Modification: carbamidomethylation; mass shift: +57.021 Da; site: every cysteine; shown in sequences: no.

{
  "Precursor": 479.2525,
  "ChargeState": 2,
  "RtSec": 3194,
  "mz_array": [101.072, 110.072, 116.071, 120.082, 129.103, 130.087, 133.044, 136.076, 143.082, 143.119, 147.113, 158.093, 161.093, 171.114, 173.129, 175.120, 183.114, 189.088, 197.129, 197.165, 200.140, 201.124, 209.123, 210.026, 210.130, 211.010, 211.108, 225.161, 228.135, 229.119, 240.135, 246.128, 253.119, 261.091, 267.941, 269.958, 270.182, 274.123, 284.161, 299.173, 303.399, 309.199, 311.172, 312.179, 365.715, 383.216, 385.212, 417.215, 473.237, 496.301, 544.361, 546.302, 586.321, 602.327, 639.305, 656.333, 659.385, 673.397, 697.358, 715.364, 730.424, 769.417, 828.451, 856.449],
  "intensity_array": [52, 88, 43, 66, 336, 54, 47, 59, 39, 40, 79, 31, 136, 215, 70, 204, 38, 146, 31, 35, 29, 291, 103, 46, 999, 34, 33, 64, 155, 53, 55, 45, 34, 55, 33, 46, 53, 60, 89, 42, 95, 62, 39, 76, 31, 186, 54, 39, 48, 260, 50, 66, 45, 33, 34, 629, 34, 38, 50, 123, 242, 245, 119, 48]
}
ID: TSICIAHR, 0.99
Chemical formula: C39H68N14O12S; Share of listed intensity explained: 34%; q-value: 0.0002; Residues the ladder does not order: none
Fragment annotation:
110.072 → immonium H
133.044 → immonium C(cam)
158.093 → y1-NH3
161.093 → a2
175.120 → y1
189.088 → b2
284.161 → b3-H2O
312.179 → y2
383.216 → y3
385.212 → y6++
496.301 → y4
639.305 → y5-NH3
656.333 → y5
769.417 → y6
856.449 → y7

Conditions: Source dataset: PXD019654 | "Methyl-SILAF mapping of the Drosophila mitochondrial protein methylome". Taxonomy: Drosophila melanogaster. Digestion protease: trypsin. The spectra were recorded with HCD fragmentation.